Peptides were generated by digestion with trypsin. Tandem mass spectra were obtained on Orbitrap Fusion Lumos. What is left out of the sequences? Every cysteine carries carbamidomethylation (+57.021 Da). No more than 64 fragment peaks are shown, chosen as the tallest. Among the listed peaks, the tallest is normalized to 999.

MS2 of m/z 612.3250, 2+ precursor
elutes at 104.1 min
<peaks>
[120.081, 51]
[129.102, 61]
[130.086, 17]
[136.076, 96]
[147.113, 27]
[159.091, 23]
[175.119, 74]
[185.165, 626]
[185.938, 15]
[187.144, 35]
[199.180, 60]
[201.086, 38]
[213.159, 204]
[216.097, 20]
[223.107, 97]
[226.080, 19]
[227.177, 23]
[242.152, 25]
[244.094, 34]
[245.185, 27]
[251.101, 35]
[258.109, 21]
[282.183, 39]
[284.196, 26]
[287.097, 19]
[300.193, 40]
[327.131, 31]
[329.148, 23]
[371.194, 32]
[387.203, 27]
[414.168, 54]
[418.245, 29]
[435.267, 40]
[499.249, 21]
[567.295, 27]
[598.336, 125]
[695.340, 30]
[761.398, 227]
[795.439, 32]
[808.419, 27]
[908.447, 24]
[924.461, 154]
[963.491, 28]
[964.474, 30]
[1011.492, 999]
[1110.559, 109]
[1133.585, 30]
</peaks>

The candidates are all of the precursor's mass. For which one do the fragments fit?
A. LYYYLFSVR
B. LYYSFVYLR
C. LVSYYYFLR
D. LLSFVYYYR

LVSYYYFLR (C). Per candidate, the matched b and y ions number 2 for A, 2 for B, 9 for C and 4 for D.

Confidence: confident, 99%
Explained peaks: 175.12 = y1 +R, 435.27 = y3 +FL, 598.34 = y4 +Y, 761.40 = y5 +Y, 924.46 = y6 +Y, 1011.49 = y7 +S, 1110.56 = y8 +V, 213.16 = b2 +LV, 300.19 = b3 +S, 418.25 = y3-NH3, 282.18 = b3-H2O, 185.17 = a2, 223.11 = internal SY-CO, 251.10 = internal SY, 327.13 = internal YY, 414.17 = internal SYY, 120.08 = Imm-F, 136.08 = Imm-Y